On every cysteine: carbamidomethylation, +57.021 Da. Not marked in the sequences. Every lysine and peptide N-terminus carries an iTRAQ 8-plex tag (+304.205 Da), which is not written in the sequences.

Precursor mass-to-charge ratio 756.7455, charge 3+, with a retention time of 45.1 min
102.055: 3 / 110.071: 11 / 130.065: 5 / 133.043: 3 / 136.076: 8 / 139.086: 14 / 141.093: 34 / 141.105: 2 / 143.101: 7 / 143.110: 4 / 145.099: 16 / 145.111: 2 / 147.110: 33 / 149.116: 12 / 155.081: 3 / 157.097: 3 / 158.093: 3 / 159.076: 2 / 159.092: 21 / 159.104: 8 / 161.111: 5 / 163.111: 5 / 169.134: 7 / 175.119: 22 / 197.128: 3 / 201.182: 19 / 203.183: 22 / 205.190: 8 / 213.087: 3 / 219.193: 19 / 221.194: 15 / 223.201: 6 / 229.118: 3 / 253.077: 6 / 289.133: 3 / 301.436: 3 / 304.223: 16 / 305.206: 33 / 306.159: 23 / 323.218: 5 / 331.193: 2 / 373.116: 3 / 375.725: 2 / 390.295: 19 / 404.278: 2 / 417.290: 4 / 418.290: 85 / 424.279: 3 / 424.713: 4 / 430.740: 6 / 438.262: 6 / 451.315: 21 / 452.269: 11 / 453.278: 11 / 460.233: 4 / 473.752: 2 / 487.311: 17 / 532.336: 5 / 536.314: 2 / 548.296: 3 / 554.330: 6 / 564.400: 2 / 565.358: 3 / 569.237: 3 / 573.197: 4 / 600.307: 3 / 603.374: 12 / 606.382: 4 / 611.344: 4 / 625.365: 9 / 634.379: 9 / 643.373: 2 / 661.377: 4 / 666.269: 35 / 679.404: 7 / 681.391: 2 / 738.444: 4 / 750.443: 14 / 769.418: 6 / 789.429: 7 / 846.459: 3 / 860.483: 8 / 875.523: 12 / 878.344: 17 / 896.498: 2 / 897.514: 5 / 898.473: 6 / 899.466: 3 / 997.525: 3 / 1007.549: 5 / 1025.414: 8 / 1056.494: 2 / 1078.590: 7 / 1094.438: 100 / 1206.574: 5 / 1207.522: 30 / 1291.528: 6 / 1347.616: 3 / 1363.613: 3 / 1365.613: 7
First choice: ENIQAFAWEPVNNK
Certainty: 0.90
Modifications: only the fixed ones | Molecular formula: C89[13C]14H158N26[15N]2O29 | Theoretical neutral mass: 2267.2160 Da | Share of listed intensity explained: 11% | Bond coverage: 10 of 13 | Stretches of unproven order: E1-N2, W8-E9, P10-V11
Explained peaks:
102.055  E immonium
159.092  W immonium
438.262  y5²⁺
451.315  y1
548.296  b2
565.358  y2
643.373  b3-H2O
661.377  b3
679.404  y3
789.429  b4
860.483  b5
875.523  y5
1007.549  b6
1078.590  b7
Looks chimeric with: NLAFFSTNAVEGTCK [z=3] - b2 532.336, b3 603.374, y2 611.344, b4 750.443, y4 769.418, b5 897.514, y6 997.525

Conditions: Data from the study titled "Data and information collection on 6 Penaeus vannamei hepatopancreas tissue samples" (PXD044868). The material is from Penaeus vannamei. Proteolysis was carried out with trypsin. Instrument: Q Exactive HF.